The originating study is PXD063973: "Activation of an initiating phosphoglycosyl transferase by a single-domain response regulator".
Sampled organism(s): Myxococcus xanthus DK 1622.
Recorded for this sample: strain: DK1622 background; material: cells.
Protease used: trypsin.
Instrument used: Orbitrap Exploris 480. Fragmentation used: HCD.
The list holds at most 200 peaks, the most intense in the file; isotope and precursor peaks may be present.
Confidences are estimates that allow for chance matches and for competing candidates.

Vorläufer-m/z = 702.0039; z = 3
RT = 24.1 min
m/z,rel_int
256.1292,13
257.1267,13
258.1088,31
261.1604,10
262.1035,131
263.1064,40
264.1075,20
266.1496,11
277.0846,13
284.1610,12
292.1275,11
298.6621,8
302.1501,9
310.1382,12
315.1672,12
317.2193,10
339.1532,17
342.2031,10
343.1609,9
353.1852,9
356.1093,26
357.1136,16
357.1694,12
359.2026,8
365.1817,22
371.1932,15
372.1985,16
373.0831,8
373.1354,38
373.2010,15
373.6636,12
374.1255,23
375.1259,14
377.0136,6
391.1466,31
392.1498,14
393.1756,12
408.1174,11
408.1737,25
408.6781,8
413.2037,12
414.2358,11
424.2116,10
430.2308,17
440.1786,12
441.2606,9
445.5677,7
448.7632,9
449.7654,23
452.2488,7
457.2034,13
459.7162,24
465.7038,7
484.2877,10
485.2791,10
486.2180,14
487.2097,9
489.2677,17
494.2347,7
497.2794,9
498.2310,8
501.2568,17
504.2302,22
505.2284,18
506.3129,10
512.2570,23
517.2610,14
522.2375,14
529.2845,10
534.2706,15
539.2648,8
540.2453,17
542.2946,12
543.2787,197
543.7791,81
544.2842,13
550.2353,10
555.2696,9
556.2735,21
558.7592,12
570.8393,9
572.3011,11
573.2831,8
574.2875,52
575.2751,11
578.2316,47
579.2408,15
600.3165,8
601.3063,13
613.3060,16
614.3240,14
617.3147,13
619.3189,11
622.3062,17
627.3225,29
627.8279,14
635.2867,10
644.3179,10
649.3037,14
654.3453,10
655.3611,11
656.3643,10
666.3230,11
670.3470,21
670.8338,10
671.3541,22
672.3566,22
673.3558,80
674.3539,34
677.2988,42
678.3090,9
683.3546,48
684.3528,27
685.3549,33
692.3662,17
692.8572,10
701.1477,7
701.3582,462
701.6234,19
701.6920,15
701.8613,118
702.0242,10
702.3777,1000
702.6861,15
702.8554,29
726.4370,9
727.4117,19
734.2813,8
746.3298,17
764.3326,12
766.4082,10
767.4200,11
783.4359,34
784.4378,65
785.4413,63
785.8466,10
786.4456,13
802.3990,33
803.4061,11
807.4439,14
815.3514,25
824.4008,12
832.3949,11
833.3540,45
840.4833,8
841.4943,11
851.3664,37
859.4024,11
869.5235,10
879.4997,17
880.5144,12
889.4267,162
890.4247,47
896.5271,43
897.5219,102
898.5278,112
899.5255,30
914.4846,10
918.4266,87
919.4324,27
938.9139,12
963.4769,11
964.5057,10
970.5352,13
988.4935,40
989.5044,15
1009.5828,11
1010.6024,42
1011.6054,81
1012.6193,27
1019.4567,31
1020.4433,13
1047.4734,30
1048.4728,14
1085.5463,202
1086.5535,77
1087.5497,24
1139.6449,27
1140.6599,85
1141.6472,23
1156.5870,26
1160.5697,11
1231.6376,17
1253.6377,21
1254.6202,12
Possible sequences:
#1 M[Oxidation]EMGLVSSPAPVSEVGSGPEK: 60%
#2 MEM[Oxidation]GLVSSPAPVSEVGSGPEK: 40%
Too few site-determining ions to place the modification firmly.
Source protein: PspA/IM30 family protein (MXAN_5703, Q1D0I2); Position in protein: 216-236; Taxon: Myxococcus xanthus; Observed mass: 2102.990 Da
Peak labels (first sequence): internal SPA at 256.1292, internal PAP at 266.1496, b2 at 277.0846, internal PVS at 284.1610, internal SSPA at 343.1609, internal SPAP at 353.1852, internal VSSP at 371.1932, y4-NH3 at 413.2037, y4 at 430.2308, internal PAPVS at 452.2488, y5 at 517.2610, y11-H2O(2+) at 534.2706, y11(2+) at 543.2787, y11(2+)+i at 543.7791, y11(2+)+2i at 544.2842, a5 at 550.2353, y6-H2O at 556.2735, y6 at 574.2875, b5 at 578.2316, b6-CH4SO at 613.3060, y13(2+) at 627.3225, y13(2+)+i at 627.8279, a6 at 649.3037, y14(2+) at 670.8338, y7 at 673.3558, y7+i at 674.3539, b6 at 677.2988, b7-H2O at 746.3298, b7 at 764.3326, y8 at 802.3990, y8+i at 803.4061, b8-H2O at 833.3540, b8 at 851.3664, y9 at 889.4267, y9+i at 890.4247, y10 at 988.4935, y10+i at 989.5044, b10 at 1019.4567, y11 at 1085.5463, y11+i at 1086.5535, y11+2i at 1087.5497, y12 at 1156.5870, y13 at 1253.6377